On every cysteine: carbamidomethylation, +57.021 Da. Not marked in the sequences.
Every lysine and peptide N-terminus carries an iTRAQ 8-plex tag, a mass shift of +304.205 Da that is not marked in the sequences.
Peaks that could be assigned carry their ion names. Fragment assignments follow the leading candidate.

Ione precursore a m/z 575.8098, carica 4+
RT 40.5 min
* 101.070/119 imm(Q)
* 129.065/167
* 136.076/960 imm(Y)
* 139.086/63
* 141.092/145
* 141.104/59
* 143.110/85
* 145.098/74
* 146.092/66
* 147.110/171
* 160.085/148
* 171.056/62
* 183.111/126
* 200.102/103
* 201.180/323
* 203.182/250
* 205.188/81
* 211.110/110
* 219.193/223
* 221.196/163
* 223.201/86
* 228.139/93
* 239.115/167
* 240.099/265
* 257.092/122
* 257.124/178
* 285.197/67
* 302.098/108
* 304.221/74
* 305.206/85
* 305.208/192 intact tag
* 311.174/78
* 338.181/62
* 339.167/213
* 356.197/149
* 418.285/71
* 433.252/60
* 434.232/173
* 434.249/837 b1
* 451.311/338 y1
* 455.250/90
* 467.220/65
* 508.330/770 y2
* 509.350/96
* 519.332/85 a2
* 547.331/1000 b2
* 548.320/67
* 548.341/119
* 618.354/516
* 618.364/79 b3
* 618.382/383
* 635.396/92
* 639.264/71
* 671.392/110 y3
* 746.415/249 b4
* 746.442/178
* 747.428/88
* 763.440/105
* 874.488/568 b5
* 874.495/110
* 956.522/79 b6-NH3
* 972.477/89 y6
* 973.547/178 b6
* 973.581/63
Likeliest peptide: ELAQQVQQVADDYGK (confidence 0.99)
PTMs: only the fixed ones
Formula: C86[13C]14H162N26[15N]2O33
Monoisotopic mass: 2299.2269 Da
Precursor error: -7.3 ppm
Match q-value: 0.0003
Species: Mus musculus
Measured neutral mass: 2299.210 Da
Residues whose order the peaks leave open: Q7-V9, A10-D12

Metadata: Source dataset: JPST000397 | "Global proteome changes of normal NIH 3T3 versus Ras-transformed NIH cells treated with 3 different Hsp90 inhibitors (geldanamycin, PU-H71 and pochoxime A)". Organism: Mus musculus. Sample conditions: material: cultured fibroblast cells; time: 24 h treatment; medium: DMEM with 10% fetal bovine serum; mixed in run: normal NIH-3T3 and Ras-transformed NIH-3T3 cells treated with vehicle (DMSO), geldanamycin, PU-H71 or pochoxime A. Proteins were cut into peptides with trypsin. Spectra from TripleTOF 5600.